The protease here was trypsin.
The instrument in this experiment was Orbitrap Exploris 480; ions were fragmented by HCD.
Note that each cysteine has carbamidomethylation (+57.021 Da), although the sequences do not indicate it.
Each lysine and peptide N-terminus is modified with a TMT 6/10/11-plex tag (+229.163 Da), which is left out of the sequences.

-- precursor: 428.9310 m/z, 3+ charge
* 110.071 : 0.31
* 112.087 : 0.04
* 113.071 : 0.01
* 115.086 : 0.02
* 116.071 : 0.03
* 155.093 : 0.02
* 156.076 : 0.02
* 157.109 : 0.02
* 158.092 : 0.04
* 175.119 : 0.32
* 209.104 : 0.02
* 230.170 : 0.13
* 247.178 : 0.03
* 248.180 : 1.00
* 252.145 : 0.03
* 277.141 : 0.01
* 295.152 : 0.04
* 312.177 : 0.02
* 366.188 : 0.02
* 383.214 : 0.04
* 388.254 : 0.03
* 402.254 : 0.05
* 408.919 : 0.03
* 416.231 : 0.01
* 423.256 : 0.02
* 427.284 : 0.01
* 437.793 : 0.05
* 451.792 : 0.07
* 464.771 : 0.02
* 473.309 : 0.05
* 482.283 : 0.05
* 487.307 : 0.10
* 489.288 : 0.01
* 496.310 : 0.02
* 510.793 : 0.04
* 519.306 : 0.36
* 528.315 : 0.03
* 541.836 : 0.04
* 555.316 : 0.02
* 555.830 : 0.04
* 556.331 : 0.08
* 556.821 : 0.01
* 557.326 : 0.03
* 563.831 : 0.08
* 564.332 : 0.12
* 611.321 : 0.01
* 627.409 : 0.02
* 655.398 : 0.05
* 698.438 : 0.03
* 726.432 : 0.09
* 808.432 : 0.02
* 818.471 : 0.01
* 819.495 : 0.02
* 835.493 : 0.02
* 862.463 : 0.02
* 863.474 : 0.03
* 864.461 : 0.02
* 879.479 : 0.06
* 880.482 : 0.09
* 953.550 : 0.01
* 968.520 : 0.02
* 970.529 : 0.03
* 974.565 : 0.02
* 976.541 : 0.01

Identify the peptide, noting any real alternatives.
* KSEVAHR | 0.99

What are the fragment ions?
175.119 y1, 312.177 y2, 383.214 y3, 482.283 y4, 611.321 y5, 402.254 b3^2, 451.792 b4^2, 487.307 b5^2, 157.109 y1-H2O, 158.092 y1-NH3, 295.152 y2-NH3, 366.188 y3-NH3, 423.256 prec-NH3^3, 110.071 imm(H), 112.087 imm(R-NH3), 230.170 intact tag